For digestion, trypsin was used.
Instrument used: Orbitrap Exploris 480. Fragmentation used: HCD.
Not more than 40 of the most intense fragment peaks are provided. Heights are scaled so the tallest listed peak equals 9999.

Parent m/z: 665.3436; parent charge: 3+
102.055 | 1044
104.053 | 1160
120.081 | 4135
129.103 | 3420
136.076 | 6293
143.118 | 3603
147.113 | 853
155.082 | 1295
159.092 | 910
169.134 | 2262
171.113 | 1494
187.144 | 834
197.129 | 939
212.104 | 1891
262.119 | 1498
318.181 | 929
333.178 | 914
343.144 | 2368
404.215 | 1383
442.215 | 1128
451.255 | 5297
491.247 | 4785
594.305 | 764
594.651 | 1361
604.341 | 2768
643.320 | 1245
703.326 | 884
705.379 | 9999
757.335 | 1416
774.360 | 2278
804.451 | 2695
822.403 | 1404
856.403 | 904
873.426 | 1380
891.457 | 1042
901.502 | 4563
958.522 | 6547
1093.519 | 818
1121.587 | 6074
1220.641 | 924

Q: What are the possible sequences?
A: GIFNPNMVYGPVTISAGEK (confidence 99%)

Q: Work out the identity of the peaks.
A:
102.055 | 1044 imm E
104.053 | 1160 imm M
120.081 | 4135 imm F
129.103 | 3420 y1-H2O
136.076 | 6293 imm Y
143.118 | 3603 a2
147.113 | 853 y1
155.082 | 1295 GP internal
159.092 | 910 unassigned
169.134 | 2262 PV-CO internal
171.113 | 1494 b2
187.144 | 834 unassigned
197.129 | 939 PV internal
212.104 | 1891 NP internal
262.119 | 1498 FN internal
318.181 | 929 b3
333.178 | 914 y3
343.144 | 2368 PNM internal
404.215 | 1383 y4
442.215 | 1128 PNMV internal
451.255 | 5297 y9²⁺
491.247 | 4785 y5
594.305 | 764 unassigned
594.651 | 1361 unassigned
604.341 | 2768 unassigned
643.320 | 1245 b6
703.326 | 884 unassigned
705.379 | 9999 y7
757.335 | 1416 b7-NH3
774.360 | 2278 b7
804.451 | 2695 y8
822.403 | 1404 unassigned
856.403 | 904 b8-NH3
873.426 | 1380 b8
891.457 | 1042 unassigned
901.502 | 4563 y9
958.522 | 6547 y10
1093.519 | 818 b10
1121.587 | 6074 y11
1220.641 | 924 unassigned

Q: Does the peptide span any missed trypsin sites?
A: The peptide contains none.